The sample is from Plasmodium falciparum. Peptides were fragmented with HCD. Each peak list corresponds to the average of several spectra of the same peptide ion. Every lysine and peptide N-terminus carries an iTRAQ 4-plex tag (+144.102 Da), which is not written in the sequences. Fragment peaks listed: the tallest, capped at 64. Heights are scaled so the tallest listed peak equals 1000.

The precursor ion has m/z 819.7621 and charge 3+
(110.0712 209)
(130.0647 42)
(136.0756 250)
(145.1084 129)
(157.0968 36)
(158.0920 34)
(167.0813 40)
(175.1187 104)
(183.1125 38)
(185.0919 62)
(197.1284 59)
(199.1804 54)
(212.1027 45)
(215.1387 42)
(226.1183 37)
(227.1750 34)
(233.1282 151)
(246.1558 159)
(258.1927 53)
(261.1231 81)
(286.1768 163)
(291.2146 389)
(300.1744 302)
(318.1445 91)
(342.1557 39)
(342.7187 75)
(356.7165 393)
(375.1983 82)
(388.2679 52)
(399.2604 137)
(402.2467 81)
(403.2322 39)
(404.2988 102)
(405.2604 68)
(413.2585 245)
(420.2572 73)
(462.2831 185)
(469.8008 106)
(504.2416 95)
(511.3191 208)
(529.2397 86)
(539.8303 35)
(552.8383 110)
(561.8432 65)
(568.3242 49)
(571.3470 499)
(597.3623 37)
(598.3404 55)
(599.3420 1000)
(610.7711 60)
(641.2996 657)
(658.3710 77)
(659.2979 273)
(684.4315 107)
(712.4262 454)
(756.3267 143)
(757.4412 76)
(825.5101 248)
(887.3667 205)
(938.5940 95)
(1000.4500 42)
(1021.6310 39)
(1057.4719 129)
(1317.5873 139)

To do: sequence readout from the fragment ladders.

Given a precursor m/z of 819.7621 and a charge of 3+, the neutral mass equals 2456.264 Da.

Reading from the C-terminal end, the y series starts at water plus a proton (19.018):
y1 175.1187: +156.1009 = R
y2 246.1558: +71.0371 = A
y3 375.1983: +129.0425 = E
y4 504.2416: +129.0433 = E
y5 641.2996: +137.0580 = H
y6 756.3267: +115.0271 = D
y7 887.3667: +131.0400 = M
y8 1000.4500: +113.0833 = L/I
y9 1057.4719: +57.0219 = G
y11 1317.5873: +260.1154 = perhaps L/I + M(+15.99), or P + Y (order unknown)
From the last y ion to the whole peptide (MH+): 1139.68 = a gap, left open

We read the b series from the N-terminus, starting from a proton (1.007):
b1 258.1927: +257.1854 = L/I with the terminal +144.10
b2 405.2604: +147.0677 = F
b3 462.2831: +57.0227 = G
b4 599.3420: +137.0589 = H
b5 712.4262: +113.0842 = L/I
b6 825.5101: +113.0839 = L/I
b7 938.5940: +113.0839 = L/I

Between the cleavages of b 938.5940 and y 1317.5873, by the precursor mass: 202.10 = possibly T + T

Result: LFGHLLL[202.10][260.1154]GLMDHEEAR, incomplete where a mass is shown. L stands for leucine or isoleucine, which have the same mass.

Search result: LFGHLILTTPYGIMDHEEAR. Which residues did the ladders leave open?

202.10 = TT (calculated 202.095)
260.1154 = PY (calculated 260.116)
Peptide mass: 2456.264 Da (calculated).

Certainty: very strong
Peak annotations: {"175.1187": "y1", "246.1558": "y2", "375.1983": "y3", "504.2416": "y4", "641.2996": "y5", "756.3267": "y6", "887.3667": "y7", "1000.4500": "y8", "1057.4719": "y9", "529.2397": "y9^2", "610.7711": "y10^2", "1317.5873": "y11", "659.2979": "y11^2", "258.1927": "b1", "405.2604": "b2", "462.2831": "b3", "599.3420": "b4", "300.1744": "b4^2", "712.4262": "b5", "356.7165": "b5^2", "825.5101": "b6", "413.2585": "b6^2", "938.5940": "b7", "469.8008": "b7^2", "158.0920": "y1-NH3", "1021.6310": "b8-H2O", "511.3191": "b8-H2O^2", "561.8432": "b9-H2O^2", "571.3470": "a4", "684.4315": "a5", "197.1284": "internal-LT-H2O", "199.1804": "internal-LI-CO", "215.1387": "internal-LT", "227.1750": "internal-LI", "233.1282": "internal-PY-CO", "261.1231": "internal-PY", "318.1445": "internal-PYG", "342.1557": "internal-FGH", "110.0712": "imm H", "136.0756": "imm Y", "145.1084": "intact tag"}